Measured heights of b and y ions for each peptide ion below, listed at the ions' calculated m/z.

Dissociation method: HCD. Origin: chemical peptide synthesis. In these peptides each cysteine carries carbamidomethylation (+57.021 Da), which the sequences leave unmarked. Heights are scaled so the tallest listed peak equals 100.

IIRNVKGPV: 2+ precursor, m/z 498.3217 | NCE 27
118.086	3 (y1)
215.139	43 (y2)
227.175	3 (b2)
272.160	63 (y3)
391.256	3 (b7²⁺)
400.255	7 (y4)
439.782	18 (b8²⁺)
441.780	4 (y8²⁺)
596.388	13 (b5)
724.483	100 (b6)
769.468	8 (y7)
781.504	35 (b7)
882.552	3 (y8)

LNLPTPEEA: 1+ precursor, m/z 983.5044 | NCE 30
219.098	3 (y2)
228.134	40 (b2)
341.218	14 (b3)
348.140	3 (y3)
445.193	100 (y4)
539.319	4 (b5)
546.241	7 (y5)
643.293	32 (y6)
756.377	14 (y7)

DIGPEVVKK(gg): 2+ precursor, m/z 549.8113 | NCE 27
229.118	23 (b2)
261.156	5 (y1)
286.140	9 (b3)
383.193	7 (b4)
389.251	19 (y2)
407.245	64 (y6²⁺)
435.756	100 (y7²⁺)
488.319	40 (y3)
492.298	3 (y8²⁺)
587.388	23 (y4)
611.304	5 (b6)
710.372	2 (b7)
716.430	16 (y5)
813.483	25 (y6)
870.504	80 (y7)